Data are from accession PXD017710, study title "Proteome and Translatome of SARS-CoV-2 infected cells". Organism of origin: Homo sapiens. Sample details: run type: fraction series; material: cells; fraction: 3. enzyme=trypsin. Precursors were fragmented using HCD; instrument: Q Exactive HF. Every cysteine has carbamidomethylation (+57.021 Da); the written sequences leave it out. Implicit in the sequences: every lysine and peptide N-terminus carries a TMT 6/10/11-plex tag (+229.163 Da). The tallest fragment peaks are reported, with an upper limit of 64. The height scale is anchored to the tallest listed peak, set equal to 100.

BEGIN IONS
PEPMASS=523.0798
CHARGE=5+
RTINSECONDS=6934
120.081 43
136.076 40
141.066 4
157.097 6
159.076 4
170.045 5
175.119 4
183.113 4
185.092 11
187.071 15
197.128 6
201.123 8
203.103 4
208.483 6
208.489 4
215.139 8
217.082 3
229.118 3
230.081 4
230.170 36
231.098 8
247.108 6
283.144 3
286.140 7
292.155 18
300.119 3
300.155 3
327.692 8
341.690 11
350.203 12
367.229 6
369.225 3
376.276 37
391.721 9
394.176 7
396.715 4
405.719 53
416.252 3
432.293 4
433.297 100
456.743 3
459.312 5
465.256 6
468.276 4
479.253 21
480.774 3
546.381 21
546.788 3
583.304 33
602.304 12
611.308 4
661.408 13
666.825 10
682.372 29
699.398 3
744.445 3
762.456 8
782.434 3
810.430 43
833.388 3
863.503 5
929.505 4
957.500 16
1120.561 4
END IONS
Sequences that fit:
  HTDVQFYTEVGEITTDLGK (confidence 0.99)
Modifications: only the fixed ones
Chemical formula: C111[13C]8H185N25[15N]2O38
Theoretical neutral mass: 2610.3583 Da
Error: +1.7 ppm
Intensity explained: 85%
Bond coverage: 14 of 18
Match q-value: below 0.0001
Protein: FACT complex subunit SPT16 (SUPT16H, Q9Y5B9)
Location: 735-753
Protein's organism: Homo sapiens
Residues the ladder does not order: E9-I13
Labelled peaks: {"y2": 433.297, "b5++": 405.719, "imm. F": 120.081, "b5": 810.430, "imm. Y": 136.076, "y1": 376.276, "cleaved tag": 230.170, "b3": 583.304, "b4": 682.372, "y3": 546.381, "b6++": 479.253, "b3++": 292.155, "b6": 957.500, "int. GE": 187.071, "y4": 661.408, "b8-H2O++": 602.304, "int. TT-H2O": 185.092, "b4++": 341.690, "b9-H2O++": 666.825, "int. IT": 215.139, "int. EV-CO": 201.123, "int. TE": 231.098, "y5": 762.456, "int. EVG": 286.140, "b1": 367.229, "int. IT-H2O": 197.128, "int. VG": 157.097, "y6": 863.503, "b8++": 611.308, "b7": 1120.561, "b2": 468.276, "int. GE-CO": 159.076, "a6": 929.505, "b5-H2O++": 396.715, "int. TT": 203.103, "y5-H2O": 744.445, "a5": 782.434, "int. TD": 217.082, "int. GEI": 300.155, "int. EV": 229.118}